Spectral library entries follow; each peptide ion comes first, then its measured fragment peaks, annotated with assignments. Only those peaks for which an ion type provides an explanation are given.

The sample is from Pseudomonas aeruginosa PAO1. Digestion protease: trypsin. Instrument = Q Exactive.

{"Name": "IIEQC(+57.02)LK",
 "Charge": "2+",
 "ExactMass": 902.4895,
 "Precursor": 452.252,
 "masses": [84.081,86.097,129.102,133.043,147.113,199.180,227.175,400.128,418.137,420.228,548.287,659.317,677.329,790.407],
 "heights": [3,100,6,1,3,34,6,4,2,5,3,3,17,8],
 "assignment": ["imm(K-NH3)","imm(L/I)","y1-H2O","imm(C(cam))","y1","a2","b2","EQC(+57.02)-H2O internal","EQC(+57.02) internal","y3","y4","y5-H2O","y5","y6"]}
Est. probability: 99%

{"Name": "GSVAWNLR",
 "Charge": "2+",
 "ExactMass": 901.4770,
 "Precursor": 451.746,
 "masses": [72.081,86.097,117.066,127.050,143.118,145.061,158.092,159.091,171.113,175.119,200.139,216.134,226.118,228.135,244.128,258.123,271.176,286.153,288.202,315.166,372.165,385.216,402.246,588.325,659.362,758.432],
 "heights": [100,92,7,1,17,6,2,4,12,15,4,1,35,1,12,3,4,1,6,4,3,3,14,42,48,5],
 "assignment": ["imm(V)","imm(L/I)","a2","b2-H2O","VA-CO internal","b2","y1-NH3","imm(W)","VA internal","y1","NL-CO internal","a3","b3-H2O","NL internal","b3","AW internal","y2-NH3","y4-NH3²⁺","y2","b4","AWN internal","y3-NH3","y3","y4","y5","y6"]}
Est. probability: 99%

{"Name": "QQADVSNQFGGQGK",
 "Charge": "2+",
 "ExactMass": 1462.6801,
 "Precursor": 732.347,
 "masses": [147.112,204.134,239.114,240.098,257.125,311.135,389.214,425.177,426.160,446.235,593.303,721.365,723.342,835.405,922.433,1136.529,1207.558],
 "heights": [13,22,24,88,24,41,15,16,78,51,48,18,100,21,99,38,60],
 "assignment": ["y1","y2","b2-H2O","b2-NH3","b2","b3-NH3","y4","b4-H2O","b4-NH3","y5","y6","y7","parent-H2O²⁺","y8","y9","y11","y12"]}
Est. probability: 99%

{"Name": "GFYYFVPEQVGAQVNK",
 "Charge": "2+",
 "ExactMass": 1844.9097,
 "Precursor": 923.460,
 "masses": [129.102,136.075,205.096,299.138,311.138,327.132,355.162,368.161,454.228,488.284,531.224,616.339,678.296,715.410,1052.534,1069.562,1168.628,1315.702,1316.699],
 "heights": [7,36,4,4,6,7,6,22,4,4,6,18,4,5,14,100,20,7,7],
 "assignment": ["y1-H2O","imm(Y)","b2","YY-CO internal","FY internal","YY internal","PEQ internal","b3","VPEQ internal","y4","b4","y6","b5","y7","y10-NH3","y10","y11","y12","y12 13C"]}
Est. probability: 99%

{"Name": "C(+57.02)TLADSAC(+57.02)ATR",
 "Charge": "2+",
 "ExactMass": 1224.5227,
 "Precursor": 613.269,
 "masses": [86.097,133.043,157.134,175.119,185.128,187.145,215.139,234.090,244.075,262.085,276.167,347.171,347.204,357.159,375.169,446.207,507.236,543.229,578.271,604.261,665.304,762.324,763.304,780.331,851.367,964.451,1065.501],
 "heights": [21,26,4,10,4,3,4,40,44,52,3,4,5,35,23,4,11,2,13,6,49,3,1,69,100,78,9],
 "assignment": ["imm(L/I)","a1","LA-CO internal","y1","LA internal","TL-CO internal","TL internal","a2","b2-H2O","b2","y2","a3","y3","b3-H2O","b3","b4","y4","b5-H2O","y5","parent-H2O²⁺","y6","y7-H2O","y7-NH3","y7","y8","y9","y10"]}
Est. probability: 99%

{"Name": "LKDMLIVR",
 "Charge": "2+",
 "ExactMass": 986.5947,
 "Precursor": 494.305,
 "masses": [72.081,84.081,86.097,104.053,158.093,175.119,225.159,242.186,257.160,274.187,357.212,360.156,387.269,429.250,437.762,488.254,500.358,631.396,746.422,874.513],
 "heights": [15,28,77,7,4,23,3,15,2,5,9,6,11,10,36,2,10,28,100,6],
 "assignment": ["imm(V)","imm(K-NH3)","imm(L/I)","imm(M)","y1-NH3","y1","b2-NH3","b2","y2-NH3","y2","b3","DML internal","y3","y7-NH3²⁺","y7²⁺","b4","y4","y5","y6","y7"]}
Est. probability: 99%